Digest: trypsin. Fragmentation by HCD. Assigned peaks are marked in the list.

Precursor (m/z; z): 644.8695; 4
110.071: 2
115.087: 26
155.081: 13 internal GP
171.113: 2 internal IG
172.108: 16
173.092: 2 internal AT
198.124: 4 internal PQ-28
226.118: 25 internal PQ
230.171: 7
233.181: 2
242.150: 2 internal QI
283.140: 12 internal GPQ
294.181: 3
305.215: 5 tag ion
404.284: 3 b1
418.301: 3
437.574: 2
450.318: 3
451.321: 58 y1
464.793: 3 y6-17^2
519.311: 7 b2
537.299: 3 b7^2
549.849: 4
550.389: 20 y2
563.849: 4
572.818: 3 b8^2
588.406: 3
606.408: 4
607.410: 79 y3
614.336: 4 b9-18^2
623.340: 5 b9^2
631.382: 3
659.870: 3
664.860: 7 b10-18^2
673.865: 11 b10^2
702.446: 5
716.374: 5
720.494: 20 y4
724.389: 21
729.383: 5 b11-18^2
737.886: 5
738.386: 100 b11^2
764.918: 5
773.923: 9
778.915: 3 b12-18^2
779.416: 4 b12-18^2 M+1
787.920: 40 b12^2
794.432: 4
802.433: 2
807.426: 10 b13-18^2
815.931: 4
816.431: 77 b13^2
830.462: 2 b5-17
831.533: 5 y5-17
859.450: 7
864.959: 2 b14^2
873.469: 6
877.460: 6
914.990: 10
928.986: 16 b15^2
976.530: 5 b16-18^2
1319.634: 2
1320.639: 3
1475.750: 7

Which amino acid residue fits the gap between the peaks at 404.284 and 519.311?
Between the peaks lies a gap of 115.027, matching aspartate (D), for which the residue mass is 115.027.

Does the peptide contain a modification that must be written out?
Yes (a TMTpro tag on the N-terminus and a TMTpro tag on K19).

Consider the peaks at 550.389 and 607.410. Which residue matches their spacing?
Gap of 57.021 observed, consistent with residue mass 57.021 for glycine (G).

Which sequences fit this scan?
[TMTpro]-VDATRPEATTEVGPQIGVK[TMTpro]
ID confidence: high

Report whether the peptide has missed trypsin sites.
No.

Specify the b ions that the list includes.
b1, b2, b7, b8, b9, b10, b11, b12, b13, b14 and b15.